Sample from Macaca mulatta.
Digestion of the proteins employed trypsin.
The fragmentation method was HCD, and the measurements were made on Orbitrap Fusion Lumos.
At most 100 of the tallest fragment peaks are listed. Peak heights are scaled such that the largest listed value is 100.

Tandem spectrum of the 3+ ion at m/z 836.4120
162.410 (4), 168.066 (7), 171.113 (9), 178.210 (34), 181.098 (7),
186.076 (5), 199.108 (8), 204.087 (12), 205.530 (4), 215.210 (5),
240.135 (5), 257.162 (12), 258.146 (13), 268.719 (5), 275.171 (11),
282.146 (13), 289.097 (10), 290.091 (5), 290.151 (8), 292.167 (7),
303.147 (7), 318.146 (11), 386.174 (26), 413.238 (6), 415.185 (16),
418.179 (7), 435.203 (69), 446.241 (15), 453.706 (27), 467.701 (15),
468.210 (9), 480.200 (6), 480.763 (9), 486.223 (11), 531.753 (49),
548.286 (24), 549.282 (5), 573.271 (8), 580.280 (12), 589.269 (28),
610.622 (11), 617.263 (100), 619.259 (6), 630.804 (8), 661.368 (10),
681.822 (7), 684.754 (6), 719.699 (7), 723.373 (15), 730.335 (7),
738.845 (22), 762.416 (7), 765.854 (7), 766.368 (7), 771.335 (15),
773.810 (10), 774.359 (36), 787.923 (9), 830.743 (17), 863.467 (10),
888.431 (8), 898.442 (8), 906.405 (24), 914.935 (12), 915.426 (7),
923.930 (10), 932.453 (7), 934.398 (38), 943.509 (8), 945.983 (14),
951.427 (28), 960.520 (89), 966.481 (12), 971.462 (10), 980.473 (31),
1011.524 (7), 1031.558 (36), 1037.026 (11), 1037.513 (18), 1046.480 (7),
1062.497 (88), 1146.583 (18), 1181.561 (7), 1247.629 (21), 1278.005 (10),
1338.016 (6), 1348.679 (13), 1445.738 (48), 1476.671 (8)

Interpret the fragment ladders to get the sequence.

Precursor m/z 836.4120 at 3+ works out to 2506.214 Da neutral mass.

The y series goes from the C-terminus, and its starting value is water plus a proton (19.018):
y2 275.171: +256.153 = a gap, perhaps K + Q
y3 435.203: +160.032 = C(+57.02)
y4 548.286: +113.083 = L/I
y5 661.368: +113.082 = L/I
y6 762.416: +101.048 = T
y7 863.467: +101.051 = T
y8 960.520: +97.053 = P
y9 1031.558: +71.038 = A
y10 1146.583: +115.025 = D
y11 1247.629: +101.046 = T
y12 1348.679: +101.050 = T
y13 1445.738: +97.059 = P
Whole peptide (MH+) minus the last y ion: 1061.48 = an unread stretch

Series: b; read from: N-terminus; start: a proton (1.007):
b? 480.200: +479.193 = an unread stretch
b? 617.263: +137.063 = H
b? 771.335: +154.072 = a gap, perhaps G + P
b? 934.398: +163.063 = Y
b? 1062.497: +128.099 = K
b? 1476.671: +414.174 = an unread stretch

What the steps support is <gap 479.193>H<gap 154.072>YKPTTDAPTTLLC[Carbamidomethyl]<gap 256.153>; they leave the rest open. L is written for L/I.

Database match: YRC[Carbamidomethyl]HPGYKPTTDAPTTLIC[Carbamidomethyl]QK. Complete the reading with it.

YRC[Carbamidomethyl] weighs 479.195, for the gap of 479.193.
PG weighs 154.074, for the gap of 154.072.
QK weighs 256.154, for the gap of 256.153.
Its calculated mass is 2506.210 Da, and the precursor gives 2506.214.

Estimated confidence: high, 99%
Assignments: 275.171 -> y2, 435.203 -> y3, 548.286 -> y4, 661.368 -> y5, 762.416 -> y6, 863.467 -> y7, 960.520 -> y8, 480.763 -> y8(2+), 1031.558 -> y9, 1146.583 -> y10, 1247.629 -> y11, 1348.679 -> y12, 1445.738 -> y13, 723.373 -> y13(2+), 945.983 -> y17(2+), 480.200 -> b3, 617.263 -> b4, 771.335 -> b6, 386.174 -> b6(2+), 934.398 -> b7, 467.701 -> b7(2+), 1062.497 -> b8, 531.753 -> b8(2+), 580.280 -> b9(2+), 630.804 -> b10(2+), 1476.671 -> b12, 738.845 -> b12(2+), 774.359 -> b13(2+), 923.930 -> b16(2+), 980.473 -> b17(2+), 1037.026 -> b18(2+), 257.162 -> y2-H2O, 258.146 -> y2-NH3, 418.179 -> y3-NH3, 303.147 -> b2-NH3, 730.335 -> b12-NH3(2+), 765.854 -> b13-NH3(2+), 914.935 -> b16-H2O(2+), 915.426 -> b16-NH3(2+), 971.462 -> b17-H2O(2+), 589.269 -> a4, 906.405 -> a7, 830.743 -> parent-NH3(3+), 171.113 -> int(PT-CO), 181.098 -> int(PT-H2O), 199.108 -> int(PT), 289.097 -> int(C[Carbamidomethyl]Q), 292.167 -> int(YK), 318.146 -> int(PGY), 413.238 -> int(PTTL), 415.185 -> int(PTTD), 446.241 -> int(PGYK), 486.223 -> int(PTTDA)